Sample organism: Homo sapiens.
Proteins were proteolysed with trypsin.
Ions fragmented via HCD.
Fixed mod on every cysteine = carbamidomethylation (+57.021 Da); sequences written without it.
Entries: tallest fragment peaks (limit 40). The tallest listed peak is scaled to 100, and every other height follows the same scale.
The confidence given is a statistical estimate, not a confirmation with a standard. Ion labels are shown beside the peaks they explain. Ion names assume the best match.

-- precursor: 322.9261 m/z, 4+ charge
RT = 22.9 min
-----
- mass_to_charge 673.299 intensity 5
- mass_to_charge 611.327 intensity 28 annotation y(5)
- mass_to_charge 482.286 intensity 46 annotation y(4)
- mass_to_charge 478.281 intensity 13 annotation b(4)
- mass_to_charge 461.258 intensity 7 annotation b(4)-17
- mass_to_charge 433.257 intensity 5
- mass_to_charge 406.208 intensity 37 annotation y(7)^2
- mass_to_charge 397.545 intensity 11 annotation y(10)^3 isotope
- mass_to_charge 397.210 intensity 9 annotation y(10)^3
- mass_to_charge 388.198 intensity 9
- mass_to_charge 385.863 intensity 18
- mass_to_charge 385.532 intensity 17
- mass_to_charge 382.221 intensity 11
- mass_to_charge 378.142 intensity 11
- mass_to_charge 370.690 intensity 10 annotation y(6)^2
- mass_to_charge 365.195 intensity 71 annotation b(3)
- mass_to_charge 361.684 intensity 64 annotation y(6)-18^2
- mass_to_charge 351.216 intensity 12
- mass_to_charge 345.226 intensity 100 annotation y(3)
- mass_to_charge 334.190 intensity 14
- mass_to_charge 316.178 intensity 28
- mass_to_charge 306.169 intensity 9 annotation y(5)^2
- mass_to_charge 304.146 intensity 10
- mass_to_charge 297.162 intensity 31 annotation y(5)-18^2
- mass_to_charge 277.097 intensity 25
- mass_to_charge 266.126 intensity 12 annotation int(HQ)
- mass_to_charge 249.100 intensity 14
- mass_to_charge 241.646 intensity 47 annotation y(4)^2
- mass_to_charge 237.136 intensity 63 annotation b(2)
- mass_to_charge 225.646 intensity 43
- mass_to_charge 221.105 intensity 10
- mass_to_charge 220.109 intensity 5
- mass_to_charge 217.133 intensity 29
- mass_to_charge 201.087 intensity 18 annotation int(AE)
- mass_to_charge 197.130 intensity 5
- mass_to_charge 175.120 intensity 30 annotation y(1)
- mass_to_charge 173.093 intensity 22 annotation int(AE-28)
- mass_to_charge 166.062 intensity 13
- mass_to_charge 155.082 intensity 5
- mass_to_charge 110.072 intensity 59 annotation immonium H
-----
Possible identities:
1. VHQIAEEHGLR [very strong, 99%]
Intensity explained: 71%; Source protein: DNA-binding protein SMUBP-2 (IGHMBP2, P38935); Organism: Homo sapiens; Precursor neutral mass: 1287.675 Da; Residues whose order the peaks leave open: G9-L10